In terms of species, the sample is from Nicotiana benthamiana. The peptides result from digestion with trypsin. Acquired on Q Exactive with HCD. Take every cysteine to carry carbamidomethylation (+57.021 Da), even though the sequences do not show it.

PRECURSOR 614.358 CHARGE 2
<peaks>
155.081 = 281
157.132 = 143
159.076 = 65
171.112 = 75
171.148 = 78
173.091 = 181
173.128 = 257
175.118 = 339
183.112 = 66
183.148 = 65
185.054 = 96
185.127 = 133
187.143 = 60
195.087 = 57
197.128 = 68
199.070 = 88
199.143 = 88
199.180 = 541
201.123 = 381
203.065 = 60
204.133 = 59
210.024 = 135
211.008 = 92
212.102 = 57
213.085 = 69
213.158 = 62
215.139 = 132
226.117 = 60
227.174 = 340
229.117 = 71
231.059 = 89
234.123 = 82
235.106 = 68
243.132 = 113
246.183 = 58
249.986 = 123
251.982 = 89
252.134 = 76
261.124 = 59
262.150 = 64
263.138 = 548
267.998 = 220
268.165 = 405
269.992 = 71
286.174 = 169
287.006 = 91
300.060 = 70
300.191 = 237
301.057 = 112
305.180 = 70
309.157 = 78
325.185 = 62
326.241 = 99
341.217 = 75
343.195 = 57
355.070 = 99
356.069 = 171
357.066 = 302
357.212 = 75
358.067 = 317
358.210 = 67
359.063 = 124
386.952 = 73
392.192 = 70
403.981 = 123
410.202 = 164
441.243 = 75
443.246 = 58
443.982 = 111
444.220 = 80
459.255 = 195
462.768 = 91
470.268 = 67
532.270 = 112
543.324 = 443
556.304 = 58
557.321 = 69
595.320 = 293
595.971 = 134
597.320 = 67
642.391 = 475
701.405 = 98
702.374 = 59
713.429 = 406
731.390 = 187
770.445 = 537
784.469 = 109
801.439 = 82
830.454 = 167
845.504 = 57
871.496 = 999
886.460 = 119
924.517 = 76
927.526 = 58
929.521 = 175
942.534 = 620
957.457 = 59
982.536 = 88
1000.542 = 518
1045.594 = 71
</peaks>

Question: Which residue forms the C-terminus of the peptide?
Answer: The residue is arginine (R).

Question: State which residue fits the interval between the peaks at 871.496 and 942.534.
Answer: The two peaks differ by 71.038; this matches alanine (A), residue mass 71.037.

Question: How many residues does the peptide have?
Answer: Its length is 13 residues.

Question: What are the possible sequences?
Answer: ATIATGGLPLTGR
Estimated confidence: 99%
Other contenders: n/a

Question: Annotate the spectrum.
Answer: [(155.08, "b2-H2O"), (173.09, "b2"), (175.12, "y1"), (268.17, "b3-H2O"), (286.17, "b3"), (325.19, "int. GGLP"), (343.20, "int. IATG"), (357.21, "b4"), (462.77, "y10-H2O^2+"), (543.32, "y5"), (713.43, "y7"), (770.45, "y8"), (871.50, "y9"), (924.52, "y10-H2O"), (942.53, "y10")]
Likely co-fragmented peptide: LIESAAPGIISR, charge 2, m/z 613.86; its peaks: b2 227.17, y2 262.15, b4 443.25, y6 642.39, y8 784.47, y10 1000.54